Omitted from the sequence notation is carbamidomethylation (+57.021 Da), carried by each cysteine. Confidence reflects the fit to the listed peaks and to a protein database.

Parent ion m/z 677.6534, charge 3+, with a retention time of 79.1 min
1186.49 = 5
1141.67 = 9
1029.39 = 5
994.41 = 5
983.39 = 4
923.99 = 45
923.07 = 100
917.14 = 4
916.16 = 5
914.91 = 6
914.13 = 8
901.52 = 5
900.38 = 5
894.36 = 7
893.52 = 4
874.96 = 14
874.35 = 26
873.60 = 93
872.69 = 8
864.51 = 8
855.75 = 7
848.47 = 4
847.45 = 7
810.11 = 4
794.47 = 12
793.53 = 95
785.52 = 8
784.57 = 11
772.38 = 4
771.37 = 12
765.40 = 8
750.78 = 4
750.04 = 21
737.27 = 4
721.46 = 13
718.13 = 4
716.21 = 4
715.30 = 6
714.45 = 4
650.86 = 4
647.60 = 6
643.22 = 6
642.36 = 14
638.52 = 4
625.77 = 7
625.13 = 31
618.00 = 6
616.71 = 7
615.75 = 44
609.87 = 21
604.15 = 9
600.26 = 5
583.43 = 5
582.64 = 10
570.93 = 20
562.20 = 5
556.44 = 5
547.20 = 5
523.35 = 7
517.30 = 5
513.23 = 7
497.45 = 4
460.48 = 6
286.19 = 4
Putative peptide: SVVCSGFEK(+8)EEEENLTR(+10) [99%]
PTMs: a heavy SILAC label on K9 and a heavy SILAC label on R17
Chemical formula: C71[13C]12H133N17[15N]6O33S
Precursor error: +0.1 ppm
Intensity explained: 52%
Cleavages seen: 10 of 16
Protein's organism: Homo sapiens
Peak labels: 513.23 (y4) | 615.75 (y15³⁺) | 642.36 (y5) | 643.22 (y5 isotope) | 721.46 (y11²⁺) | 737.27 (b7) | 750.04 (y12²⁺) | 771.37 (y6) | 772.38 (y6 isotope) | 784.57 (y13-H2O²⁺) | 793.53 (y13²⁺) | 864.51 (b15-H2O²⁺ or y14-H2O²⁺) | 873.60 (y14²⁺ or b15²⁺) | 900.38 (y7) | 923.07 (y15²⁺) | 1029.39 (y8)

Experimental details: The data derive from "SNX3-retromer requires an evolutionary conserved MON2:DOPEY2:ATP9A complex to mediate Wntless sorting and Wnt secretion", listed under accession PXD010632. Origin (species): Homo sapiens. Conditions of this sample: strain: RPE-1; material: cell lysate; extract: GFP nanotrap immunoprecipitation; silac channels: GFP (light), GFP-SNX3 (medium), GFP-SNX12 (heavy). enzyme=trypsin. Tandem mass spectra were obtained on LTQ Orbitrap Velos by means of CID fragmentation. The fragment scans are low resolution (about ±0.5 m/z).